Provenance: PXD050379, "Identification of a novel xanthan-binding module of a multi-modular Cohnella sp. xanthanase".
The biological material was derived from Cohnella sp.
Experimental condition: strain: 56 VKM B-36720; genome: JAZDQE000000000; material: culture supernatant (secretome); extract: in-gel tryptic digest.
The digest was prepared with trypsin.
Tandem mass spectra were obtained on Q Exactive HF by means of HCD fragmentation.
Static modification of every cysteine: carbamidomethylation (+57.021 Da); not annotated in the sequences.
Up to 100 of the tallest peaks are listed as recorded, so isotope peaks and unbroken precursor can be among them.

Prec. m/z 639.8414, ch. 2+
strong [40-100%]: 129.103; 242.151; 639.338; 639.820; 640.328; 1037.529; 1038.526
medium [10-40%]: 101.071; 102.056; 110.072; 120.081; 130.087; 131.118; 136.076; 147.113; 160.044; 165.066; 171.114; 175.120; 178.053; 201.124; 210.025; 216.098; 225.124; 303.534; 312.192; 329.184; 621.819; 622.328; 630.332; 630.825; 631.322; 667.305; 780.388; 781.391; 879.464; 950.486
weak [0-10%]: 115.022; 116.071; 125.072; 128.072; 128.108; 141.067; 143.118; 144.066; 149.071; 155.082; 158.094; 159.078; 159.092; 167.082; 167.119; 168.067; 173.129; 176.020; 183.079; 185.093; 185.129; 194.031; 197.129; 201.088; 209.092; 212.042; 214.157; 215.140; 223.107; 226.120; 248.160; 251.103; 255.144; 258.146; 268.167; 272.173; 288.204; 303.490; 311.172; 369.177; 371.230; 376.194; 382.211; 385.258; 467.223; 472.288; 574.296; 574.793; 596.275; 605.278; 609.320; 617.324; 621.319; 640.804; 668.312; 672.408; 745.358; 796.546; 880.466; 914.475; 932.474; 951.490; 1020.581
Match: IQSAVLAEYER [firm, 99%]
Elemental formula: C56H91N15O19; Calculated monoisotopic mass: 1277.6616 Da; Matched intensity: 41%; Cleavages seen: 8 of 10; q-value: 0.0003; Measured neutral mass: 1277.668 Da; Order not fixed by the main ion series: I1-Q2, Y9-E10
Annotation:
101.071: imm. Q
102.056: imm. E
136.076: imm. Y
158.094: y1-NH3
175.120: y1
214.157: a2
225.124: b2-NH3
242.151: b2
258.146: int SAV
311.172: b3-H2O
329.184: b3
371.230: int SAVL
382.211: b4-H2O
467.223: y3
574.296: y10-H2O++
574.793: y10-H2O++ M+1
596.275: y4
630.825: precursor-H2O++
631.322: precursor-NH3++
667.305: y5
668.312: y5 M+1
780.388: y6
781.391: y6 M+1
879.464: y7
880.466: y7 M+1
932.474: y8-H2O
950.486: y8
951.490: y8 M+1
1037.529: y9
1038.526: y9 M+1